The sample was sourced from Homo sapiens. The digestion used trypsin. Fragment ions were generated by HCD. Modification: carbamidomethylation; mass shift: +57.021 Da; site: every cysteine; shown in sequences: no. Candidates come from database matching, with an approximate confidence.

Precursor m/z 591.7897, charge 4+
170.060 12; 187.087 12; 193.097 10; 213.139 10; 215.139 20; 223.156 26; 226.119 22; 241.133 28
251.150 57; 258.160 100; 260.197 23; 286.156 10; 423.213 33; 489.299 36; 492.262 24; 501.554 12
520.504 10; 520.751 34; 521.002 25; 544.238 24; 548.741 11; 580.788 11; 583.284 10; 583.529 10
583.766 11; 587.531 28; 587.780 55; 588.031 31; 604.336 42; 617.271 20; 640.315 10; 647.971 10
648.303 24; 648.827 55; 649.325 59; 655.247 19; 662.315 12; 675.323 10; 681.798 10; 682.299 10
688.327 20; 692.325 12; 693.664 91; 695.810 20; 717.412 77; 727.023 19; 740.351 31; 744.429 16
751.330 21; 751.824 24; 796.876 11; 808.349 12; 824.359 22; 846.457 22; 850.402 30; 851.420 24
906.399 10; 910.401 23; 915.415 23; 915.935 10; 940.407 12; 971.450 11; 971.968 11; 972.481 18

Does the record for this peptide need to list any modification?
No, nothing to report.

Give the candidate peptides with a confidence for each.
WVHLECDKPTDHELDTQLK, 0.99

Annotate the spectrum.
- 223.156: HL-CO internal
- 251.150: HL internal
- 258.160: a(2)
- 260.197: y(2)
- 286.156: b(2)
- 423.213: b(3)
- 489.299: y(4)
- 492.262: y(8)²⁺
- 520.504: y(17)⁴⁺
- 583.284: b(9)²⁺
- 587.531: p-NH3⁴⁺
- 587.780: p-NH3⁴⁺ isotope
- 588.031: p-NH3⁴⁺ 2nd isotope
- 604.336: y(5)
- 640.315: y(11)-NH3²⁺
- 647.971: y(16)³⁺
- 648.827: y(11)²⁺
- 649.325: y(11)²⁺ isotope
- 682.299: b(11)-H2O²⁺
- 693.664: y(17)³⁺
- 717.412: y(6)
- 751.330: b(12)-NH3²⁺
- 824.359: b(13)²⁺
- 846.457: y(7)
- 850.402: y(14)²⁺
- 906.399: y(15)-NH3²⁺
- 940.407: b(7)
- 971.450: y(16)²⁺